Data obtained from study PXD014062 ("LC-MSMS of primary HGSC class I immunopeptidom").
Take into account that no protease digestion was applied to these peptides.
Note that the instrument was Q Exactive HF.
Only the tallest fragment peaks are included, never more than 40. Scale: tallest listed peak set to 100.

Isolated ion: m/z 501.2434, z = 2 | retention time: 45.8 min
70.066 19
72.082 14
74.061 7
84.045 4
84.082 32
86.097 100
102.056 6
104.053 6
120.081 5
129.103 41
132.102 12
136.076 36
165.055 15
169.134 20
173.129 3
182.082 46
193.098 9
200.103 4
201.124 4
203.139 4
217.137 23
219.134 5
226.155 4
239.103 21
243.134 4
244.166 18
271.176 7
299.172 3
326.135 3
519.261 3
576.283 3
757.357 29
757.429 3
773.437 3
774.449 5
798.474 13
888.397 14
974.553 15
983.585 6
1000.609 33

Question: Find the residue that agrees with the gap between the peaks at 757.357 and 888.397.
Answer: The gap amounts to 131.040; the matching residue is methionine (M) at residue mass 131.040.

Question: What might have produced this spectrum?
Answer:
* IMKAMTSGY (0.99)

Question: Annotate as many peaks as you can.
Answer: immonium L/I 86.097, y1 182.082, immonium Y 136.076, immonium K-NH3 84.082, y7 757.357, a2 217.137, y2 239.103, y8 888.397, immonium T 74.061, immonium M 104.053, y3 326.135